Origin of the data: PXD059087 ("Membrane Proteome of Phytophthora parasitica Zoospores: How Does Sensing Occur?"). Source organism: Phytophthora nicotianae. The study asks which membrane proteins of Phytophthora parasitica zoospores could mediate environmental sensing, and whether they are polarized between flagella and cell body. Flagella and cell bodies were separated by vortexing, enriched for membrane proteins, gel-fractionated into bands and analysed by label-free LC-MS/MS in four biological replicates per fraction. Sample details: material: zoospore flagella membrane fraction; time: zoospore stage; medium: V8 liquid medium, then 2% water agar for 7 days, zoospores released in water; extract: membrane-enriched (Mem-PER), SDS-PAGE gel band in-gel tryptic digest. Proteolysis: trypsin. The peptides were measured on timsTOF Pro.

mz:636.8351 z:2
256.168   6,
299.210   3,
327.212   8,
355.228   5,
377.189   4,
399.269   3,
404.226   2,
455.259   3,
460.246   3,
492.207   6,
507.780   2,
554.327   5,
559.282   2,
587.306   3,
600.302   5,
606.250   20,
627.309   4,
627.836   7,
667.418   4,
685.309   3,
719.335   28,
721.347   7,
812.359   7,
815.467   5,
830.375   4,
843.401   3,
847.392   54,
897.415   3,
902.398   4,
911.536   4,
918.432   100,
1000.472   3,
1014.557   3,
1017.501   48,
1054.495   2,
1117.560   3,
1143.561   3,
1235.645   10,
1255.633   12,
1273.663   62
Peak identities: b3 (256.168); y4 (492.207); b6 (554.327); y11 2+ (587.306); y5 (606.250); precursor-H2O 2+ (627.836); b7 (667.418); y6 (719.335); y7-NH3 (830.375); y7 (847.392); y8 (918.432); y9-NH3 (1000.472); y9 (1017.501)
Candidate: VGVVAQLNDSDR - very high, 99%
Molecular formula: C52H89N17O20
Theoretical neutral mass: 1271.6470 Da
Precursor error: +6.8 ppm
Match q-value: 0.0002
Precursor neutral mass: 1271.656 Da
Order taken from the database: G2-V3, D9-R12